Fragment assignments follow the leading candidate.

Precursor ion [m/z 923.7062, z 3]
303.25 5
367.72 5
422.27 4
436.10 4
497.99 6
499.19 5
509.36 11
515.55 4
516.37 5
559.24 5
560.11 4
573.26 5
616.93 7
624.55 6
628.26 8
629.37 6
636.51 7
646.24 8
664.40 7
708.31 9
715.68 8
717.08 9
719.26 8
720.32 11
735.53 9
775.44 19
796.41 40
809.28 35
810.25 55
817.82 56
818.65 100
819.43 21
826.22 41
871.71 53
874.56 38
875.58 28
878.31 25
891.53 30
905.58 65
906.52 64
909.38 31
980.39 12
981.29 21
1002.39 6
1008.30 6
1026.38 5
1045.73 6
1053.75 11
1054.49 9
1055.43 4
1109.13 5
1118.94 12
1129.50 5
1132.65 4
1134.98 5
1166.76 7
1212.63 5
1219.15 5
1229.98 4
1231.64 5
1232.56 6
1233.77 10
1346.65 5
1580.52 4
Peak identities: 436.10 [y3], 559.24 [y9²⁺], 573.26 [y4], 616.93 [y10²⁺], 646.24 [b7-NH3 or b13-H2O²⁺], 810.25 [b8], 817.82 [b16-H2O²⁺], 891.53 [b9-H2O], 909.38 [b9], 980.39 [y17²⁺], 1002.39 [y8], 1053.75 [y18²⁺], 1118.94 [y19²⁺], 1219.15 [y21²⁺], 1232.56 [y10], 1346.65 [y11]
Best hit: SSSASNEFVPNTSDNN(deam)N(deam)NSNNHNM(ox)R, probability 25%; else SSSASNEFVPNTSDN(deam)NN(deam)NSNNHNM(ox)R, probability 10%; else SSSASNEFVPNTSDNN(deam)NN(deam)SNNHNM(ox)R, probability 5%; else SSSASNEFVPNTSDNN(deam)NNSNN(deam)HNM(ox)R, probability 5%
The site of the modification is ambiguous.
Precursor neutral mass: 2768.097 Da

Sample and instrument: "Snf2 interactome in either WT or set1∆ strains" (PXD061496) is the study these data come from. This sample is of Saccharomyces cerevisiae origin. Sample conditions: material: Snf2-GFP affinity purification; extract: GFP nanobody pull-down, in-gel trypsin digest. Proteins were proteolysed with trypsin. Acquisition instrument: Orbitrap Fusion. The fragment scans are low resolution (about ±0.5 m/z).